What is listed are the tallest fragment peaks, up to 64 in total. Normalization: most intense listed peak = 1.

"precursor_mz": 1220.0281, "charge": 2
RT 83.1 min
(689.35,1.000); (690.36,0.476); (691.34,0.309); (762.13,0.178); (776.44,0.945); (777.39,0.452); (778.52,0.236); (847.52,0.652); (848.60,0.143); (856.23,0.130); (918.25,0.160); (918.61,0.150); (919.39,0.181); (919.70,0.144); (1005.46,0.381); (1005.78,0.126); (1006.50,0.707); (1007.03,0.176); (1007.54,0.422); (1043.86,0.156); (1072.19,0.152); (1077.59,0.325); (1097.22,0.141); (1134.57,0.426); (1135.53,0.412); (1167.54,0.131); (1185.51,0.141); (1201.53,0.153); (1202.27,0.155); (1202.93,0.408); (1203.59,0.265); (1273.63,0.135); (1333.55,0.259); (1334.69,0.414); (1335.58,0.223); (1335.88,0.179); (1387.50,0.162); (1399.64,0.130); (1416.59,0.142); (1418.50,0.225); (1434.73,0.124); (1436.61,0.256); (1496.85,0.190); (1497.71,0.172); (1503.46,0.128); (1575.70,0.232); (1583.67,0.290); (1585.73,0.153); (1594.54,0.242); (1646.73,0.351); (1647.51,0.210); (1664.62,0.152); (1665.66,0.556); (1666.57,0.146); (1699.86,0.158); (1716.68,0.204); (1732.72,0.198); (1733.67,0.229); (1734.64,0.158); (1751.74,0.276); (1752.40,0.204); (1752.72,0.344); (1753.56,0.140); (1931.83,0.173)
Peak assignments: 689.35 (y6+); 776.44 (y7+); 847.52 (y8+); 918.25 (y9+); 1005.46 (y10+); 1333.55 (y14+); 1496.85 (y15+); 1583.67 (y16+); 856.23 (b7+); 1434.73 (b13+); 1203.59 (y13-NH3+); 1201.53 (b10-H2O+); 1416.59 (b13-H2O+); 1503.46 (b14-H2O+); 1732.72 (b17-H2O+); 690.36 (y6+ M+1); 777.39 (y7+ M+1); 848.60 (y8+ M+1); 1497.71 (y15+ M+1); 1733.67 (b17-H2O+ M+1)
Proposed peptides:
1. FTTC[Carbamidomethyl]AC[Carbamidomethyl]DSYLSGASAASPTLC[Carbamidomethyl]AK - 0.90
PTMs: carbamidomethylation on C4, carbamidomethylation on C6 and carbamidomethylation on C21
Elemental formula: C101H159N27O37S3
Theoretical neutral mass: 2438.0552 Da
Intensity explained: 38%
Backbone bonds with an ion: 8 of 22
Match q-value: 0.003
Source protein: Uncharacterized protein (AB1Y20_023516, A0AB34JEP4)
Position in protein: 90-112
Protein's organism: Prymnesium parvum
Termini: one end was not made by the enzyme

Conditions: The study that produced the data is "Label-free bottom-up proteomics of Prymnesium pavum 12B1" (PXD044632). Sample organism: Prymnesium parvum. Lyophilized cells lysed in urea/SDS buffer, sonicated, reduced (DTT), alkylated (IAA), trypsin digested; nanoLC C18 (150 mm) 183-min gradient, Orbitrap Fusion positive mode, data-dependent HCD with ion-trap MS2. The peptides result from digestion with trypsin. MS2 spectra: CID, acquired on Orbitrap Fusion. MS2 resolution: low (0.5 m/z tolerance).